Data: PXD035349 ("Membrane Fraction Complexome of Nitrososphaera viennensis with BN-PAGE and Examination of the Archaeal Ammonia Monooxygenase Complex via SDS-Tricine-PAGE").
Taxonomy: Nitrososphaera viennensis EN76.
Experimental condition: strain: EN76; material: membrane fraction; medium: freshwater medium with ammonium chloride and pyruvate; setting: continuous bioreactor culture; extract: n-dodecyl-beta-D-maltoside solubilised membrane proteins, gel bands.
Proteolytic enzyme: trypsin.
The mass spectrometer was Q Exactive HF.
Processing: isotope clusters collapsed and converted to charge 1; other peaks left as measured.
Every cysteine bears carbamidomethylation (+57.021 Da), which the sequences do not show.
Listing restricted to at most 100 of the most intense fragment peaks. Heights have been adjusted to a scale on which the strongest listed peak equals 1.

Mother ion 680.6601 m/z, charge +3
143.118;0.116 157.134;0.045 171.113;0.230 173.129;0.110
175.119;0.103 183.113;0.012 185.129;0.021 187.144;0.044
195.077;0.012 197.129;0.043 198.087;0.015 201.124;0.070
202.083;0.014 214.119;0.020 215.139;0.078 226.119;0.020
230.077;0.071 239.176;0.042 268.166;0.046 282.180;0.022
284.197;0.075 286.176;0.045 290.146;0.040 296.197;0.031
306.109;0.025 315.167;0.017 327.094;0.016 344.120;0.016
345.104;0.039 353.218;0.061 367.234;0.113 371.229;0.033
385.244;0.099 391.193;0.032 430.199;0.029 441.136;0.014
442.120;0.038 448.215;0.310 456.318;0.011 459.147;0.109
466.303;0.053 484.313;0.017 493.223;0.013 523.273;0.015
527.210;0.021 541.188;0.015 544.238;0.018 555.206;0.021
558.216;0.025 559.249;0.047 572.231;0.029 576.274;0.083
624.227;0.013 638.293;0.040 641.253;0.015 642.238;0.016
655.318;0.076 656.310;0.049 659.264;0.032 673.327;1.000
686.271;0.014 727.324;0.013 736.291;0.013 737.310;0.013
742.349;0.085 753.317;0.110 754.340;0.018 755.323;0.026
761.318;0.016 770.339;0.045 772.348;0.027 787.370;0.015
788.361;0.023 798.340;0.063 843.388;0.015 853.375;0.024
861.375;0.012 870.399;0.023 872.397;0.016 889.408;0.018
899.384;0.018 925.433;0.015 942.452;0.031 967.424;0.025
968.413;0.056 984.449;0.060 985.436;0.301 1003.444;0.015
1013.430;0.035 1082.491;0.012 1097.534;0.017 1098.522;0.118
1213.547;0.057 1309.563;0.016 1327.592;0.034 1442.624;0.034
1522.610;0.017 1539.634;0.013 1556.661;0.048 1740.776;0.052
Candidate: VAITVNDNDLNTN[Ammonia-loss]PQGTDR
Confidence: weak, 55%
Next best: VAITVNDNDLN[Ammonia-loss]TNPQGTDR (very weak, 15%)
The site of the modification is ambiguous.
Observed mass: 2038.958 Da
What each peak is, taking the likeliest candidate: 143.118 a2, 157.134 int(AI-CO), 171.113 b2, 173.129 int(TV-CO), 175.119 y1, 183.113 int(TV-H2O), 185.129 int(AI), 187.144 int(IT-CO), 195.077 int(N[Ammonia-loss]P), 197.129 int(IT-H2O), 201.124 int(TV), 202.083 int(ND-CO), 214.119 int(VN), 215.139 int(IT), 226.119 int(PQ), 230.077 int(ND), 268.166 int(AIT-H2O), 284.197 b3, 286.176 int(AIT), 290.146 y2, 315.167 int(TVN), 344.120 int(NDN), 345.104 int(DND), 367.234 b4-H2O, 385.244 b4, 391.193 y3, 448.215 y4, 456.318 a5, 459.147 int(NDND), 466.303 b5-H2O, 484.313 b5, 493.223 y9^2, 559.249 y5-NH3, 576.274 y5, 655.318 y6-H2O, 673.327 y6, 753.317 y7-NH3, 770.339 y7, 853.375 y8-H2O, 925.433 b9-NH3, 942.452 b9, 967.424 y9-H2O, 968.413 y9-NH3, 985.436 y9, 1098.522 y10, 1213.547 y11, 1327.592 y12, 1442.624 y13, 1539.634 y14-NH3, 1556.661 y14